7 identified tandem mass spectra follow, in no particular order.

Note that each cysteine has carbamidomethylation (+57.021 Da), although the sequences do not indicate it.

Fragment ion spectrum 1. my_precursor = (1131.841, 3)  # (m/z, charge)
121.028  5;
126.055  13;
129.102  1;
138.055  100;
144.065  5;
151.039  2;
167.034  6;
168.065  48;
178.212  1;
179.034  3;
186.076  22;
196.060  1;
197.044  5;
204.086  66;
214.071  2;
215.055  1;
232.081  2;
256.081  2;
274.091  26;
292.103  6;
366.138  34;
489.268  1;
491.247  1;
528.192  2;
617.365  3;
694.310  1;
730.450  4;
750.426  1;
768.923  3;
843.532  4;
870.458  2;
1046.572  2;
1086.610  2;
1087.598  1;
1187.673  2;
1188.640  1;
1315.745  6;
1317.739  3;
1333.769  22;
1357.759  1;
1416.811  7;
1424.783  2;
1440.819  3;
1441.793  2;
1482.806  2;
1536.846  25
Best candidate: KLDFIILNETK, glycosylated (about 2060 Da of glycan, composition uncertain) - 0.90
Interpreted peaks: 491.247: y4 | 617.365: b5 | 730.450: b6 | 843.532: b7 | 1086.610: b9 | 1187.673: b10 | 129.102: y1-H2O | 1188.640: y10-NH3 | 138.055: HexNAc fragment oxonium | 144.065: HexNAc fragment oxonium | 168.065: HexNAc-2H2O oxonium | 186.076: HexNAc-H2O oxonium | 204.086: HexNAc oxonium | 274.091: NeuAc-H2O oxonium | 292.103: NeuAc oxonium | 366.138: HexHexNAc oxonium | 528.192: Hex2HexNAc oxonium | 768.923: Y1++ | 870.458: Y2++ | 1333.769: Y0 | 1536.846: Y1 | 489.268: int(LDFI)

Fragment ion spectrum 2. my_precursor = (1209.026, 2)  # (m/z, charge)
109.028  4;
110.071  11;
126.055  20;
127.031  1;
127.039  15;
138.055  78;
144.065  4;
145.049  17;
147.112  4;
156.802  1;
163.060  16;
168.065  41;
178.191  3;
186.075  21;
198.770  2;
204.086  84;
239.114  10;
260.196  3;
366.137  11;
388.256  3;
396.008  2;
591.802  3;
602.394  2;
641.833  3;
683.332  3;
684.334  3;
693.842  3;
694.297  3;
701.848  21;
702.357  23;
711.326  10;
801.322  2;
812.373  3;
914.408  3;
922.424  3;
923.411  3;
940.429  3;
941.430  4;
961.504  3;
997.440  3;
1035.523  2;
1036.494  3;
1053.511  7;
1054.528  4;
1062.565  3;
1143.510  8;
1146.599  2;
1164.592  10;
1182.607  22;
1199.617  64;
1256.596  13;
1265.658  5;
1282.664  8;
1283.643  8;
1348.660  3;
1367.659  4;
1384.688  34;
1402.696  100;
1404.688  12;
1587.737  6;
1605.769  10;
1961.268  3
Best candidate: HTNMN(+1216.42)LTQLK picked at isotope +1 - 0.90
Chemical formula: C96H162N18O51S; Stretches of unproven order: N3-N5
Interpreted peaks: 147.112: y1 | 260.196: y2 | 388.256: y3 | 602.394: y5 | 961.504: y8 | 1062.565: y9 | 239.114: b2 | 711.326: b6 | 812.373: b7 | 940.429: b8 | 1053.511: b9 | 694.297: b6-NH3 | 922.424: b8-H2O | 923.411: b8-NH3 | 1036.494: b9-NH3 | 683.332: a6 | 138.055: HexNAc fragment oxonium | 144.065: HexNAc fragment oxonium | 168.065: HexNAc-2H2O oxonium | 186.075: HexNAc-H2O oxonium | 204.086: HexNAc oxonium | 366.137: HexHexNAc oxonium | 701.848: Y1++ | 1199.617: Y0 | 1402.696: Y1 | 1605.769: Y2 | 110.071: H immonium | 684.334: a6 13C | 941.430: b8 13C

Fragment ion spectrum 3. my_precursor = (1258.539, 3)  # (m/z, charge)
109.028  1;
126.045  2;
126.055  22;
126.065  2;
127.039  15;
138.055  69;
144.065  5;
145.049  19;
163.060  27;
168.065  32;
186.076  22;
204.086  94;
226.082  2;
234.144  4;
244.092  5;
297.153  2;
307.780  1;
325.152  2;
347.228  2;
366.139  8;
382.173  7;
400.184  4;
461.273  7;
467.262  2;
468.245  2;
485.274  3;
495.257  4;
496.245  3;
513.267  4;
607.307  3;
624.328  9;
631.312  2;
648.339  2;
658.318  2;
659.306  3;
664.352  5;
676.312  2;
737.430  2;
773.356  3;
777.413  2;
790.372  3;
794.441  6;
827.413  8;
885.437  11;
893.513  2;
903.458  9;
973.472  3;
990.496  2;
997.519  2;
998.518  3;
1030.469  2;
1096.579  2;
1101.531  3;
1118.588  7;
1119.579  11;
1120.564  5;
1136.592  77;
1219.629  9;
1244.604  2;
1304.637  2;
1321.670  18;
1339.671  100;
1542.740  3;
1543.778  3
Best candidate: ENVGIYNLSK, glycosylated (about 2637 Da of glycan, composition uncertain) - 0.90
Interpreted peaks: 234.144: y2 | 347.228: y3 | 461.273: y4 | 624.328: y5 | 737.430: y6 | 794.441: y7 | 893.513: y8 | 244.092: b2 | 400.184: b4 | 513.267: b5 | 790.372: b7 | 903.458: b8 | 990.496: b9 | 607.307: y5-NH3 | 777.413: y7-NH3 | 226.082: b2-H2O | 325.152: b3-H2O | 382.173: b4-H2O | 495.257: b5-H2O | 496.245: b5-NH3 | 658.318: b6-H2O | 659.306: b6-NH3 | 773.356: b7-NH3 | 885.437: b8-H2O | 973.472: b9-NH3 | 485.274: a5 | 138.055: HexNAc fragment oxonium | 144.065: HexNAc fragment oxonium | 168.065: HexNAc-2H2O oxonium | 186.076: HexNAc-H2O oxonium | 204.086: HexNAc oxonium | 366.139: HexHexNAc oxonium | 1136.592: Y0 | 1339.671: Y1 | 1542.740: Y2

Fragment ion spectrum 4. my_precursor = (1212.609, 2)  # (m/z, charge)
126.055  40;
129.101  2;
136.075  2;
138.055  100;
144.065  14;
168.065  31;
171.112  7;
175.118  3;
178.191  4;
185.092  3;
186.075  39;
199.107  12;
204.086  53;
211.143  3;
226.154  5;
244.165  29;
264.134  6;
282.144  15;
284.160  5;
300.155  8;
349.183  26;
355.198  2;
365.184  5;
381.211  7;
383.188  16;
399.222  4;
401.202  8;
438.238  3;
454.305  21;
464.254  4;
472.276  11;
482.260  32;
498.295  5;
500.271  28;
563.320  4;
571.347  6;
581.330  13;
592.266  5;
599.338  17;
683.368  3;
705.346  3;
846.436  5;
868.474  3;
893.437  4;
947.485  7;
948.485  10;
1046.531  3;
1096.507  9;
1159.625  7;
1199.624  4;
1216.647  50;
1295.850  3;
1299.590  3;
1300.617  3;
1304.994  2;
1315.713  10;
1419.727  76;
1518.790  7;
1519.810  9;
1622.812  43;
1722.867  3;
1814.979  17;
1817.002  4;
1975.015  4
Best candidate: TPTTVVPLISTIAGDSSR + O-linked sugar of composition HexNAc3 (+609.238 Da) (site open) - 0.90
Interpreted peaks: 175.118: y1 | 349.183: y3 | 592.266: y6 | 705.346: y7 | 893.437: y9 | 1216.647: y12 | 1315.713: y13 | 199.107: b2 | 300.155: b3 | 401.202: b4 | 500.271: b5 | 599.338: b6 | 1199.624: y12-NH3 | 282.144: b3-H2O | 383.188: b4-H2O | 482.260: b5-H2O | 581.330: b6-H2O | 171.112: a2 | 472.276: a5 | 571.347: a6 | 138.055: HexNAc fragment oxonium | 144.065: HexNAc fragment oxonium | 168.065: HexNAc-2H2O oxonium | 186.075: HexNAc-H2O oxonium | 204.086: HexNAc oxonium | 1814.979: Y0 | 211.143: int(PL) | 399.222: int(PTTV) | 498.295: int(PTTVV)

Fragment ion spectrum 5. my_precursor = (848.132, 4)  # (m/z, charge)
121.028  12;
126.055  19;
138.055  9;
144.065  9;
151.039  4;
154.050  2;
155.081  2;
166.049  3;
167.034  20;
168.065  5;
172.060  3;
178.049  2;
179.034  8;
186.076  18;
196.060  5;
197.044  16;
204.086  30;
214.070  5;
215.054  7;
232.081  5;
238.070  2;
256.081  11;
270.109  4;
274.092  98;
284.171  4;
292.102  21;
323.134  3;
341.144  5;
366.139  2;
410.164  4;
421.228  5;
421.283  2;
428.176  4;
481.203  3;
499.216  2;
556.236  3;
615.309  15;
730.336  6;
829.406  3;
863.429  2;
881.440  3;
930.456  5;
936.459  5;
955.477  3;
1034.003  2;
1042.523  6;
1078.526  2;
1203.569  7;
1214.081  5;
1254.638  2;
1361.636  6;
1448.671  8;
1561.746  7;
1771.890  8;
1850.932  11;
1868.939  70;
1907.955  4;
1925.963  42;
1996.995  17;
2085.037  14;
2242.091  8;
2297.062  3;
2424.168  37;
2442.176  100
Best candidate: EASASAGPPILSGTCLTVDGHHHK with O-linked sugar of composition HexNAc1Hex1NeuAc2 (+947.323 Da); the site is not settled - 0.90
Interpreted peaks: 284.171: y2 | 421.228: y3 | 615.309: y5 | 730.336: y6 | 829.406: y7 | 930.456: y8 | 1203.569: y10 | 1361.636: y12 | 1448.671: y13 | 1561.746: y14 | 1771.890: y16 | 1868.939: y17 | 1925.963: y18 | 1996.995: y19 | 1042.523: y20++ | 2242.091: y22 | 881.440: b10 | 1850.932: y17-H2O | 1907.955: y18-H2O | 1034.003: y20-NH3++ | 270.109: b3-H2O | 341.144: b4-H2O | 428.176: b5-H2O | 499.216: b6-H2O | 556.236: b7-H2O | 863.429: b10-H2O | 138.055: HexNAc fragment oxonium | 144.065: HexNAc fragment oxonium | 168.065: HexNAc-2H2O oxonium | 186.076: HexNAc-H2O oxonium | 204.086: HexNAc oxonium | 274.092: NeuAc-H2O oxonium | 292.102: NeuAc oxonium | 366.139: HexHexNAc oxonium | 2442.176: Y0 | 155.081: int(GP) | 421.283: int(PPIL)

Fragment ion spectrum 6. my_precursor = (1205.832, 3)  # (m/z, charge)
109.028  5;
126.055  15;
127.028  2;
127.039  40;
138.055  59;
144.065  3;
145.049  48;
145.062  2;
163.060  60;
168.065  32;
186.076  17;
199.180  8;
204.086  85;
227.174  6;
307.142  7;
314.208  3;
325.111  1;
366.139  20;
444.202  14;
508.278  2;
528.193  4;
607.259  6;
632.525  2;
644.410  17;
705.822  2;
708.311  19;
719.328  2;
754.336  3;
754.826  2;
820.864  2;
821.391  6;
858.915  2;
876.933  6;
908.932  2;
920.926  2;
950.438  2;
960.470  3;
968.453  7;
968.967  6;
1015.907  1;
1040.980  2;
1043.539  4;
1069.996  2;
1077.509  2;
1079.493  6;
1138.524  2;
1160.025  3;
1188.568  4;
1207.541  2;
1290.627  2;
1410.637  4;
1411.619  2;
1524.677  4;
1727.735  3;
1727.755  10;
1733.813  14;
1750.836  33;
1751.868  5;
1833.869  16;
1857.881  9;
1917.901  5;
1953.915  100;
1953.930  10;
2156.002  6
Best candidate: LLSTEGSQN(+1864.63)ITYHCK - 0.90
Chemical formula: C144H235N23O81S; Stretches of unproven order: T4-E5, G6-N9, C14-K15
Interpreted peaks: 307.142: y2 | 444.202: y3 | 607.259: y4 | 708.311: y5 | 821.391: y6 | 1207.541: y10 | 719.328: y12++ | 1524.677: y13 | 227.174: b2 | 314.208: b3 | 1043.539: b10 | 754.336: y13-NH3++ | 1290.627: b12-NH3 | 199.180: a2 | 138.055: HexNAc fragment oxonium | 144.065: HexNAc fragment oxonium | 168.065: HexNAc-2H2O oxonium | 186.076: HexNAc-H2O oxonium | 204.086: HexNAc oxonium | 366.139: HexHexNAc oxonium | 528.193: Hex2HexNAc oxonium | 1160.025: Y3++ | 1750.836: Y0 | 1953.915: Y1

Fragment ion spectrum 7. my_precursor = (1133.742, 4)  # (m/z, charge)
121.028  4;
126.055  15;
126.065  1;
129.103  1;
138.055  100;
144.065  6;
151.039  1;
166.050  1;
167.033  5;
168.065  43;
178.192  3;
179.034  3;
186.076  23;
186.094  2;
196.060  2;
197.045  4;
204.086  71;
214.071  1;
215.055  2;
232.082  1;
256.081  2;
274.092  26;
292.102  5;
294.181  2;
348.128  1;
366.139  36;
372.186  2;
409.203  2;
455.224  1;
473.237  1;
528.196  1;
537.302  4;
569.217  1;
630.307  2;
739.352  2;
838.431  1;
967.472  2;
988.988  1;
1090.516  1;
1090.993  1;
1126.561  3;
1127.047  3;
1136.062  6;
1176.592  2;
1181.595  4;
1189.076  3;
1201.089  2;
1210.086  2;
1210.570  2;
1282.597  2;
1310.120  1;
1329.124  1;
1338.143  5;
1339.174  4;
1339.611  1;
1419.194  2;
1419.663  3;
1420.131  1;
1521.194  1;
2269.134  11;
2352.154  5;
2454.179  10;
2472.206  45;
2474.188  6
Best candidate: KQDTPQYNLTIEVSDKDFK, glycosylated (about 2263 Da of glycan, composition uncertain) - 0.90
Interpreted peaks: 294.181: y2 | 409.203: y3 | 537.302: y4 | 739.352: y6 | 838.431: y7 | 967.472: y8 | 1181.595: y10 | 372.186: b3 | 473.237: b4 | 129.103: y1-H2O | 455.224: b4-H2O | 138.055: HexNAc fragment oxonium | 144.065: HexNAc fragment oxonium | 168.065: HexNAc-2H2O oxonium | 186.076: HexNAc-H2O oxonium | 204.086: HexNAc oxonium | 274.092: NeuAc-H2O oxonium | 292.102: NeuAc oxonium | 366.139: HexHexNAc oxonium | 528.196: Hex2HexNAc oxonium | 1338.143: Y2++ | 1419.194: Y3++ | 2269.134: Y0 | 2472.206: Y1

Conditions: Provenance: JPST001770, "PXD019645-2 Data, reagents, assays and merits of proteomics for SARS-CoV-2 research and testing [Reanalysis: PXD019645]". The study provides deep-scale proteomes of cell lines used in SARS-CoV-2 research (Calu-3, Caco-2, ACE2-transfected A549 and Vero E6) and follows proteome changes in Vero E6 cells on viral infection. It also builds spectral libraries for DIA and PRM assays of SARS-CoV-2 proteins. Enzyme: trypsin. Data acquired on Orbitrap Fusion Lumos.